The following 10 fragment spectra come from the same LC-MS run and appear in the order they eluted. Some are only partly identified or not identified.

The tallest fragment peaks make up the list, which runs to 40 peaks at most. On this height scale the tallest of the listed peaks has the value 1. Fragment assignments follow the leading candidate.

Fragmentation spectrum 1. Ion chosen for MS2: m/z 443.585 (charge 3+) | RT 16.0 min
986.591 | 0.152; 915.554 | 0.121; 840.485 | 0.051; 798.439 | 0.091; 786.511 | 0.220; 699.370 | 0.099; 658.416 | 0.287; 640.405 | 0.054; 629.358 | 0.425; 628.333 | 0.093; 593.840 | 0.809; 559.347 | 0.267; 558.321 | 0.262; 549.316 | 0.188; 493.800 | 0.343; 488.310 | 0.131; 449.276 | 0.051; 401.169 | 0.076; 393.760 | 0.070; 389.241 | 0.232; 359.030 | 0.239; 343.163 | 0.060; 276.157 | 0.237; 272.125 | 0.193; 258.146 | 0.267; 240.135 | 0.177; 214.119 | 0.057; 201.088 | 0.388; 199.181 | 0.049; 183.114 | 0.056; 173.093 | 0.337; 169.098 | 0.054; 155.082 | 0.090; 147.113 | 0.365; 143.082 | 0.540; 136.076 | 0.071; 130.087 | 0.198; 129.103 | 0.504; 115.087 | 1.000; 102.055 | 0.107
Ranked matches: unknown

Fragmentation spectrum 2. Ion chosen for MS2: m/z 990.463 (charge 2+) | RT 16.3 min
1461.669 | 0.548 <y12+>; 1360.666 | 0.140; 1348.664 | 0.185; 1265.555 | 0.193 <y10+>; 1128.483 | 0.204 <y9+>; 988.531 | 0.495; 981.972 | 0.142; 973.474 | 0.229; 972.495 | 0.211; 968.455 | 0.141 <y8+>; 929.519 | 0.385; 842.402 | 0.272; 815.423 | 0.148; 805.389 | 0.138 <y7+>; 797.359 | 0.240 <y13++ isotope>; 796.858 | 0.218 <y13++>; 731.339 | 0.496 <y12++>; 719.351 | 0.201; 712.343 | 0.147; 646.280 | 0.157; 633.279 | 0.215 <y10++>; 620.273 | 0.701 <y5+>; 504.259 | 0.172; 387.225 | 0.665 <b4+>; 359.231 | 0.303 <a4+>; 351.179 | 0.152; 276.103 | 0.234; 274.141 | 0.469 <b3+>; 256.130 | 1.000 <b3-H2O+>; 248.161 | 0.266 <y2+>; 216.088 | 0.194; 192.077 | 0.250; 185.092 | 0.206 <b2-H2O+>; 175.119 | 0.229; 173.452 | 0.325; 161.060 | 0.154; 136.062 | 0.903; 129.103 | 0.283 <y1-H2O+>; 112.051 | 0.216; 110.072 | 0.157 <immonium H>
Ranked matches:
1. TTAIMPVHC[+57.0215]YGKPC[+57.0215]DTK as its M+1 isotope [0.99]
Theoretical neutral mass: 1977.9111 Da
Explained intensity: 54%
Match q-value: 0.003

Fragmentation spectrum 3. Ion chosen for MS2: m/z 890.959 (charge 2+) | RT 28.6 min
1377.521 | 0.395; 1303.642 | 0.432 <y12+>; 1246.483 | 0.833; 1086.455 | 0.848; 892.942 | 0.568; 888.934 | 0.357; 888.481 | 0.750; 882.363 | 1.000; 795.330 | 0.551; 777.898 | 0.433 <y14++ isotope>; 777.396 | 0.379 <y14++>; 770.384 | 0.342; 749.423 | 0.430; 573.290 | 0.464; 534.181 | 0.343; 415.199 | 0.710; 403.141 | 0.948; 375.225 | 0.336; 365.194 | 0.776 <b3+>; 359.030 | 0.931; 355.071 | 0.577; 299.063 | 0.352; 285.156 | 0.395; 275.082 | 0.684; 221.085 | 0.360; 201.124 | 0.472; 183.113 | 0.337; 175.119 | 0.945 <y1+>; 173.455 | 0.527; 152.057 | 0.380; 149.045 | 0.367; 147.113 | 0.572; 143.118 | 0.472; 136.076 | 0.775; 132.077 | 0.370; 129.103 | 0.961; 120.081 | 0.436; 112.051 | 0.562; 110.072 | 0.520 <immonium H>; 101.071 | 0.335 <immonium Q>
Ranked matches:
1. LNHLNQEGIIAQSGMR [0.65]

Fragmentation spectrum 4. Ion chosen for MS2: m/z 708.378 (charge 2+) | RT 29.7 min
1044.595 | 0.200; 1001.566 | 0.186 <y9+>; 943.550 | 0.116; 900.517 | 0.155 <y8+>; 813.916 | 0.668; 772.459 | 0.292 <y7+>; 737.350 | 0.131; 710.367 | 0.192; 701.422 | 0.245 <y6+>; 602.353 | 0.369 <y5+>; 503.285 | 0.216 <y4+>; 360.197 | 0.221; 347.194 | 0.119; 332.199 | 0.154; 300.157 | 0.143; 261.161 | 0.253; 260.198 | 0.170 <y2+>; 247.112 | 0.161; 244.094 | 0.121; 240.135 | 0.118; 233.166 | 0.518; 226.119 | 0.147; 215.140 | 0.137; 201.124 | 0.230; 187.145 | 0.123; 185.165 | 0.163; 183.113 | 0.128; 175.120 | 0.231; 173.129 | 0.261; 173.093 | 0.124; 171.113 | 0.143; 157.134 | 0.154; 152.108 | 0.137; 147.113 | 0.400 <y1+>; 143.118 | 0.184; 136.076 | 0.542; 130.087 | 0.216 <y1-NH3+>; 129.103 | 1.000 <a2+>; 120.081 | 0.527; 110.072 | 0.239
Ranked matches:
1. VGGNSTQAVVNELK [0.99]
Theoretical neutral mass: 1414.7416 Da
Explained intensity: 33%
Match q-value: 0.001

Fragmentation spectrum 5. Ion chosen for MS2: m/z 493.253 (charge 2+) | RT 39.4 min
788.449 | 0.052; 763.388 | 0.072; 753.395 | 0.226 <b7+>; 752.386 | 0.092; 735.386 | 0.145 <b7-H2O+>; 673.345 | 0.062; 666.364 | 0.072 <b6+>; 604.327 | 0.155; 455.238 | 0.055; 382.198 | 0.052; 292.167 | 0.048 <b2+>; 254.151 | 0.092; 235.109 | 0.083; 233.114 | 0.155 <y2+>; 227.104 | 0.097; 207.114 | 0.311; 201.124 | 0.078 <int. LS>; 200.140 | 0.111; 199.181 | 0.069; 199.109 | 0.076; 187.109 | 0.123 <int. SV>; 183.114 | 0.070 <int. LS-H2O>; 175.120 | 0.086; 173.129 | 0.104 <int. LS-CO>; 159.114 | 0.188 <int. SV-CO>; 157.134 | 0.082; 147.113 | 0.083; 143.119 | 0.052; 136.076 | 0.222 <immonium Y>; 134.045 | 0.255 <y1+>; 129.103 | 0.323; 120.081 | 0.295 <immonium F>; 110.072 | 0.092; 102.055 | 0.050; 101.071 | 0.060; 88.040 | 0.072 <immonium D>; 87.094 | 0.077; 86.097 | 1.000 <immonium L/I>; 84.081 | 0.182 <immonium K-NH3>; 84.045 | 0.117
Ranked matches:
1. YKGFGLSVD [0.98]
Theoretical neutral mass: 984.4916 Da
Explained intensity: 57%
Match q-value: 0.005

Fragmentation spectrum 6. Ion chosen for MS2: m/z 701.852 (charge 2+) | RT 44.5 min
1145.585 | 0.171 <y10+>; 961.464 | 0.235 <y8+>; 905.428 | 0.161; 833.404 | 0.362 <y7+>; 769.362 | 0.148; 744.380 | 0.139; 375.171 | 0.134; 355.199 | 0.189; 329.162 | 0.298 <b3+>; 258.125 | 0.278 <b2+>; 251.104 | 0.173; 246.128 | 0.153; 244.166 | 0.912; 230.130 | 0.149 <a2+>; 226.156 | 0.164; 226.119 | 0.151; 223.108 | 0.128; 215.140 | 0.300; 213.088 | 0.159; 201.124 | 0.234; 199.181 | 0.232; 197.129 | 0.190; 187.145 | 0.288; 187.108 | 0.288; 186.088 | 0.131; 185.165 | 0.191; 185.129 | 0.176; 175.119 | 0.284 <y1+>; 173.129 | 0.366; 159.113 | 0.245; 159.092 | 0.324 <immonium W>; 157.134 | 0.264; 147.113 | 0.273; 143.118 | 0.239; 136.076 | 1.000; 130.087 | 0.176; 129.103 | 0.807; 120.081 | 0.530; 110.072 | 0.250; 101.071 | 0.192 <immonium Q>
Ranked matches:
1. WAALQGISE[+14.0157]EER [0.15]
2. WAALQGISEE[+14.0157]ER [0.15]
3. WAALQGISEEE[+14.0157]R [0.15]

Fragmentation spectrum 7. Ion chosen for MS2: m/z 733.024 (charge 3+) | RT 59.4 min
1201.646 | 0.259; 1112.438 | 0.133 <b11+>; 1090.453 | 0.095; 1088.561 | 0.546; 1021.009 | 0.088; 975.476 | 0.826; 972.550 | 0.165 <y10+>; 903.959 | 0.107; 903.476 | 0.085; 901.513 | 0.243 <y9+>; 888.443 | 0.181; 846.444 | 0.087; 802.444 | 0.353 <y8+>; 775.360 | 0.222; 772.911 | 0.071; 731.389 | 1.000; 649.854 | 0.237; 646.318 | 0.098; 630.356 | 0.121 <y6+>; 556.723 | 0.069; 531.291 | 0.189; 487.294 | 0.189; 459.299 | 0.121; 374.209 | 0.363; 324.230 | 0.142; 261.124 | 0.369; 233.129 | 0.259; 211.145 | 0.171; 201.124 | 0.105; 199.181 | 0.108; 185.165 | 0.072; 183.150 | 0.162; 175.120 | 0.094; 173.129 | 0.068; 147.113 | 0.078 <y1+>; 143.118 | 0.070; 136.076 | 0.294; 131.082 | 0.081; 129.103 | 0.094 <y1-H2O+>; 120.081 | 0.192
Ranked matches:
1. SGETEDATIADIAVATNAGQIK plus a sodium ion in place of a proton (+21.982 Da), site not determined [0.40]

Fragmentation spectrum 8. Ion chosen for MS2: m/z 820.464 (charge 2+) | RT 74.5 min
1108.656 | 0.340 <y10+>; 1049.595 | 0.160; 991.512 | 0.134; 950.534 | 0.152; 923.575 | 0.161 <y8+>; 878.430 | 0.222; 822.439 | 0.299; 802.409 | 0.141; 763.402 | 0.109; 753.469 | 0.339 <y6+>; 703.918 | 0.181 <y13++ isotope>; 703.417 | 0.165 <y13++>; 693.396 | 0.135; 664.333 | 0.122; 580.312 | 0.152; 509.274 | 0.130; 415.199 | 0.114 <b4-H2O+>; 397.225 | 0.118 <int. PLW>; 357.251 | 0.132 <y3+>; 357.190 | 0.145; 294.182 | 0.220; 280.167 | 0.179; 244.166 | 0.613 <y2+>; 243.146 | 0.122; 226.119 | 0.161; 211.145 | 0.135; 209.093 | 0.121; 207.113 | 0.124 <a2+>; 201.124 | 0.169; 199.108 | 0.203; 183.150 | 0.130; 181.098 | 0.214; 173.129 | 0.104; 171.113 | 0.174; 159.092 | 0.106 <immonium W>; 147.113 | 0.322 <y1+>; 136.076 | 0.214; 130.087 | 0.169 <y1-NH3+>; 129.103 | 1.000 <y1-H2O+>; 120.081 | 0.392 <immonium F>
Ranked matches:
1. FSPTVGQGLPLWLPK [0.99]
Theoretical neutral mass: 1638.9134 Da
Explained intensity: 51%
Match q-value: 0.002

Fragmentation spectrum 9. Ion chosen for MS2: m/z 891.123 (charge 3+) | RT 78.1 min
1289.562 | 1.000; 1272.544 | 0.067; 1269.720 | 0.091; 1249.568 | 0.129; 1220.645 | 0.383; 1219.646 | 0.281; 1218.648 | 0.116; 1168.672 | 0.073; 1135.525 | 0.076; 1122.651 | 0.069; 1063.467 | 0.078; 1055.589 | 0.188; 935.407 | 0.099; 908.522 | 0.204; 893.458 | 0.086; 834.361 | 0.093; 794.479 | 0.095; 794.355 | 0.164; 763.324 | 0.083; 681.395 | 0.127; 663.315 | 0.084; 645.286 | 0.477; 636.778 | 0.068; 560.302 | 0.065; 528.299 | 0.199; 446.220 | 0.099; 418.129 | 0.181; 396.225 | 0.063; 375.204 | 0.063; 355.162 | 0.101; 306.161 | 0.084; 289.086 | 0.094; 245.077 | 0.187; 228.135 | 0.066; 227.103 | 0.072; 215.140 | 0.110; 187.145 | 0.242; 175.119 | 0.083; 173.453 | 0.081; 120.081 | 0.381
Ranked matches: none found

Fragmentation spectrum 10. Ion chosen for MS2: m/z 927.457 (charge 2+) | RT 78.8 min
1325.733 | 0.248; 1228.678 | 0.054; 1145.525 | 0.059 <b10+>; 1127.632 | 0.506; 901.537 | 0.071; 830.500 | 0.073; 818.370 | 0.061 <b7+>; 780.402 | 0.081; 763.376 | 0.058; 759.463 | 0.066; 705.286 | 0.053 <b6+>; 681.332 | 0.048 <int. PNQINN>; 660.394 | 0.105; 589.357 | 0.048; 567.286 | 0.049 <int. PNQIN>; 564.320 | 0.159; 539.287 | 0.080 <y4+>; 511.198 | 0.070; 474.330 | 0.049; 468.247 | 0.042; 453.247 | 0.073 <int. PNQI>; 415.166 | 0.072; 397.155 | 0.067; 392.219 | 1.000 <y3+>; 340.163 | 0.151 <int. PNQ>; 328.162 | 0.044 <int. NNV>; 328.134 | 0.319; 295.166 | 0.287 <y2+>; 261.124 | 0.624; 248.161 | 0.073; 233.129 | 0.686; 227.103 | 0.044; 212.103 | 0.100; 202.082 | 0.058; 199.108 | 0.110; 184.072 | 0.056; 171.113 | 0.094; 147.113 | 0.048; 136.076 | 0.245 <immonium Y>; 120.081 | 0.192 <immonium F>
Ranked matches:
1. SDYPNQINNVIGFPYI [0.85]
2. SDYPNQINNVLGFPYI [0.05]
Theoretical neutral mass: 1852.8996 Da
Explained intensity: 37%

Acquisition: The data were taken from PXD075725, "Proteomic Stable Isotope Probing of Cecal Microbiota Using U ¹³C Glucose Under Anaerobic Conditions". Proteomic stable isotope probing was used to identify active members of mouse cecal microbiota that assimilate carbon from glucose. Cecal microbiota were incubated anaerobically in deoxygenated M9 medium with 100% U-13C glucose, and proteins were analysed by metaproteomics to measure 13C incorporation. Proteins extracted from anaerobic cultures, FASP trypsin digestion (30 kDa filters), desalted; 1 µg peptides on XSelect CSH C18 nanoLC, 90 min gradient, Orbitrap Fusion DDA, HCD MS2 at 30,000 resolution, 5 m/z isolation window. Sample details: organism: mouse cecal microbiota; treatment: 100% U-13C glucose labelling; medium: deoxygenated M9 medium with 0.3 g/L sodium thioglycolate; setting: anaerobic incubation. The digest was prepared with trypsin. Fragment spectra were generated by HCD and measured on Orbitrap Fusion Lumos.